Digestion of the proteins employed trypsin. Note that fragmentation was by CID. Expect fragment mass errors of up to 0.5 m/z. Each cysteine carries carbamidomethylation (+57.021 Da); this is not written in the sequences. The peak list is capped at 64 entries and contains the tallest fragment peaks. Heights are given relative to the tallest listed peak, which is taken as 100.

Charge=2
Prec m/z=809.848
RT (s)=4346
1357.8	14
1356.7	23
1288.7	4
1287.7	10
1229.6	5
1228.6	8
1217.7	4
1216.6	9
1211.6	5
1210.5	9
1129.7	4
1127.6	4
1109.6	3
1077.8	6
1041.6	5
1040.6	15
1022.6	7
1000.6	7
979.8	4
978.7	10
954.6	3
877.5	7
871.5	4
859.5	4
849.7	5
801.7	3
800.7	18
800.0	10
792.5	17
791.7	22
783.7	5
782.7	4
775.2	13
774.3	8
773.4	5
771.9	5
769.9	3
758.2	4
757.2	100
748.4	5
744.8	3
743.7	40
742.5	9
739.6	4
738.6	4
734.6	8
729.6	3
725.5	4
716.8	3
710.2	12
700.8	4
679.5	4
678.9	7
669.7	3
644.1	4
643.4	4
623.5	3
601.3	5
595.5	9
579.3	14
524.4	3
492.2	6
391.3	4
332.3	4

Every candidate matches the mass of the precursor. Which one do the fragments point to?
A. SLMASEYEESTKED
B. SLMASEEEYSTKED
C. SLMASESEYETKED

Chosen: B (SLMASEEEYSTKED). Compare the matched b and y ions: 17 for A, 20 for B and 14 for C.

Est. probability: 99%
Peak labels:
  332.3 b3
  391.3 y3
  579.3 y5
  710.2 y12^2+
  725.5 y6-NH3
  742.5 y6
  743.7 b13^2+
  748.4 b7
  800.7 precursor-H2O^2+
  859.5 b8-H2O
  871.5 y7
  877.5 b8
  1000.6 y8
  1022.6 b9-H2O
  1040.6 b9
  1041.6 b9 isotope
  1109.6 b10-H2O
  1127.6 b10
  1129.7 y9
  1210.5 b11-H2O
  1211.6 b11-H2O isotope
  1216.6 y10
  1217.7 y10 isotope
  1228.6 b11
  1229.6 b11 isotope
  1287.7 y11
  1288.7 y11 isotope
  1356.7 b12
  1357.8 b12 isotope